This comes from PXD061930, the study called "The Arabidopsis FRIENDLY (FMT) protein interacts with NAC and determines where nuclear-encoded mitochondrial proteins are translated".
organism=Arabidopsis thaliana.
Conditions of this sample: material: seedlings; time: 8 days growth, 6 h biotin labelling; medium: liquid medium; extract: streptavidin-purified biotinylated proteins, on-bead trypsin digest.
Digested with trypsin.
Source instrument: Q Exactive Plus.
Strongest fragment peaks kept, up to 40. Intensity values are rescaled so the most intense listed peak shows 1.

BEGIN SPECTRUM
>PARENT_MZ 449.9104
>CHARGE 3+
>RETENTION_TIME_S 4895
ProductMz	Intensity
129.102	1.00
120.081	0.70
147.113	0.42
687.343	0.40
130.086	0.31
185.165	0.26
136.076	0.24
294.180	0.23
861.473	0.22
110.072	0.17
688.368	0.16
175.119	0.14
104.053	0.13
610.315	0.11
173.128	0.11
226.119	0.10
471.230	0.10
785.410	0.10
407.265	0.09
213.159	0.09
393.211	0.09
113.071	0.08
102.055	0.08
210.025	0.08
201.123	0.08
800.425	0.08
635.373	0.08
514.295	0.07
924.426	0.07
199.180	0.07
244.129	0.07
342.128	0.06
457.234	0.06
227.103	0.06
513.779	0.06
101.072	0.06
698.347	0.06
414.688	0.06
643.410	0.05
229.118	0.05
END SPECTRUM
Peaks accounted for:
102.06 E immonium
120.08 F immonium
129.10 y1-H2O
130.09 y1-NH3
147.11 y1
201.12 internal-DI-CO
226.12 b2-H2O
227.10 b2-NH3
229.12 internal-DI
244.13 b2
294.18 y2
342.13 b3-NH3
407.27 y3
414.69 b7++
471.23 b8++
610.32 y10++
635.37 y5
861.47 y7
924.43 b8-NH3
Top candidate: KDDKPEDILFK, probability 99%
Modifications: none | Elemental formula: C61H98N14O20 | Calculated monoisotopic mass: 1346.7082 Da | Precursor mass error: +0.9 ppm | Matched intensity: 60% | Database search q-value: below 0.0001 | Precursor neutral mass: 1346.709 Da | Order not fixed by the main ion series: D3-K4, P5-E6